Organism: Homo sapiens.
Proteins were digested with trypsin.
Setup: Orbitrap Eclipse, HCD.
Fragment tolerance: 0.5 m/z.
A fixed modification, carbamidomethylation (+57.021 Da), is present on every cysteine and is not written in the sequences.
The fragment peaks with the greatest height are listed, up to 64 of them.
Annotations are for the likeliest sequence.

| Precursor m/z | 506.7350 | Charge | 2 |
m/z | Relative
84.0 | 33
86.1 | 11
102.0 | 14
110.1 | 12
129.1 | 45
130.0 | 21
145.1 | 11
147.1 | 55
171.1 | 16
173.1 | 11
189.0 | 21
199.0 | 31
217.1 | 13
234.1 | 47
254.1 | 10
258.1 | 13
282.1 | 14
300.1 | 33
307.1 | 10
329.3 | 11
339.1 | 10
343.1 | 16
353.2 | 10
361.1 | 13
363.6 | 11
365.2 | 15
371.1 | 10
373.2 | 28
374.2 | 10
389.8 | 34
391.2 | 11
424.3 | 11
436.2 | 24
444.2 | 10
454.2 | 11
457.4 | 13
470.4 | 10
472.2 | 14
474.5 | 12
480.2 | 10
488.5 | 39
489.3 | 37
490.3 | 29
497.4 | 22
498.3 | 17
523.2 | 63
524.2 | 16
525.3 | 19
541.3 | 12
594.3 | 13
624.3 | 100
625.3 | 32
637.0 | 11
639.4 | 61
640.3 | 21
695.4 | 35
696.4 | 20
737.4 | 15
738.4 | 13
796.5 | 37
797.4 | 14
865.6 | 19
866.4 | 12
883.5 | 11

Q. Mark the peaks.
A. 147.1 -> y1 +K, 234.1 -> y2 +S, 365.2 -> y3 +M, 436.2 -> y4 +A, 523.2 -> y5 +S, 624.3 -> y6 +T, 695.4 -> y7 +A, 796.5 -> y8 +T, 883.5 -> y9 +S, 217.1 -> b2 +ES, 129.1 -> y1-H2O, 199.0 -> b2-H2O, 300.1 -> b3-H2O, 371.1 -> b4-H2O, 472.2 -> b5-H2O, 102.0 -> a1, 189.0 -> a2, 524.2 -> y5 iso1, 625.3 -> y6 iso1, 696.4 -> y7 iso1, 797.4 -> y8 iso1

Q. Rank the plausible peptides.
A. ESTATSAMSK (0.99)

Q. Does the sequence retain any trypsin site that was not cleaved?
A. There are none.

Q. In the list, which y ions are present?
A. y1, y2, y3, y4, y5, y6, y7, y8 and y9.

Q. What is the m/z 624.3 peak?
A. Assignment for m/z 624.3: y6, i.e. the last 6 residues (TSAMSK), charge 1+.

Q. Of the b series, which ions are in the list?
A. b2.